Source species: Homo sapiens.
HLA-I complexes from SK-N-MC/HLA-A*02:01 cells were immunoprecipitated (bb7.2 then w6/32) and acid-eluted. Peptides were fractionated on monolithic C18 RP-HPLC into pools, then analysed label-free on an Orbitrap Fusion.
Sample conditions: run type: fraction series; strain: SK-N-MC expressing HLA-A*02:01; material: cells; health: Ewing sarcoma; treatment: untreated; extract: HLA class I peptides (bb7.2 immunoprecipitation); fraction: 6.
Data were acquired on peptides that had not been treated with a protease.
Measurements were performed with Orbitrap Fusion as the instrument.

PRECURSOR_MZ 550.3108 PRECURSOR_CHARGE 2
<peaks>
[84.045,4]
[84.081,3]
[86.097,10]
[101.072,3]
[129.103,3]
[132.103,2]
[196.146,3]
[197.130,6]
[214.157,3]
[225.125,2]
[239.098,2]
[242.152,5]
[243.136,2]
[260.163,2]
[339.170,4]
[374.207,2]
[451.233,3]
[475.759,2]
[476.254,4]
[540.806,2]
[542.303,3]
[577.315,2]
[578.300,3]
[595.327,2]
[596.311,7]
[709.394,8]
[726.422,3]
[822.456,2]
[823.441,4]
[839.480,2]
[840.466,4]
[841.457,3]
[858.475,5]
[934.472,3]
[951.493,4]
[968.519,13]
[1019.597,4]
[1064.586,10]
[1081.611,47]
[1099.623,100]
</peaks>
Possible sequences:
1) QLNKEINQL (prob. 99%)
Chemical formula: C47H82N14O16 | Explained intensity: 68% | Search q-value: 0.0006 | Protein: Guanylate-binding protein 4 (GBP4, Q96PP9) | Protein's organism: Homo sapiens | Observed mass: 1098.607 Da | Order not fixed by the main ion series: Q1-L2, N3-I6
Assignments: 84.05 E-H2O immonium | 84.08 K-NH3 immonium | 86.10 L/I immonium | 101.07 a1 | 132.10 y1 | 214.16 a2 | 225.13 b2-NH3 | 242.15 b2 | 243.14 y2-NH3 | 260.16 y2 | 339.17 b3-NH3 | 374.21 y3 | 475.76 b8-H2O++ | 476.25 b8-NH3++ | 595.33 b5-H2O | 596.31 b5-NH3 | 709.39 b6-NH3 | 726.42 b6 | 822.46 b7-H2O | 823.44 b7-NH3 | 840.47 b7 | 841.46 y7-NH3 | 858.48 y7 | 951.49 b8-NH3 | 968.52 b8 | 1099.62 prec